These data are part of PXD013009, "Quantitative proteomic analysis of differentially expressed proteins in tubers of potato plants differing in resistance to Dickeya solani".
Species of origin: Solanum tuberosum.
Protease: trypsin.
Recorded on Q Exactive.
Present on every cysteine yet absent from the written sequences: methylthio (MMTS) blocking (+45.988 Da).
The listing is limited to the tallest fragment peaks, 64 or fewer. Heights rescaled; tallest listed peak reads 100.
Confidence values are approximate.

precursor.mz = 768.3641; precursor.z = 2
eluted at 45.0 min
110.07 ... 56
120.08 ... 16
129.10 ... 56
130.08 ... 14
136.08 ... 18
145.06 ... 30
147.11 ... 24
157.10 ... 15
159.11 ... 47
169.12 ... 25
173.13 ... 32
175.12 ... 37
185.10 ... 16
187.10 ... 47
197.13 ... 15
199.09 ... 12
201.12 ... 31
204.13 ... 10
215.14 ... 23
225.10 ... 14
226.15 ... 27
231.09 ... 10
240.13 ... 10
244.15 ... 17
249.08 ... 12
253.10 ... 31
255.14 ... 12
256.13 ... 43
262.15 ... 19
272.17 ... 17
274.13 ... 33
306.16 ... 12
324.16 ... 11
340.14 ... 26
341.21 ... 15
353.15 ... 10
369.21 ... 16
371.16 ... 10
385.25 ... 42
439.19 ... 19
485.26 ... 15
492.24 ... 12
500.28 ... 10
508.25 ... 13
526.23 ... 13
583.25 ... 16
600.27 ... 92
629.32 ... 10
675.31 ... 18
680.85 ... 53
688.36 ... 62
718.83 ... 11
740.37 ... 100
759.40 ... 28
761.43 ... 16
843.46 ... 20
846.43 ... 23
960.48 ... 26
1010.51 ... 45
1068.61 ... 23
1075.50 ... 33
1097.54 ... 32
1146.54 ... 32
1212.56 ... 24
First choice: VSHDSPFHEDLPR
Probability correct: 99%
Modifications: none; Chemical formula: C67H98N20O22; Error: -1.8 ppm; Intensity explained: 23%; Backbone bonds with an ion: 10 of 12; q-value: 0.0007
Annotated peaks: H immonium 110.07, F immonium 120.08, y1 175.12, y2-NH3 255.14, y2 272.17, b3-H2O 306.16, b3 324.16, y3 385.25, b4 439.19, y4 500.28, b5 526.23, y5 629.32, y11 2+ 675.31, y12 2+ 718.83, y8 1010.51, y9 1097.54, y10 1212.56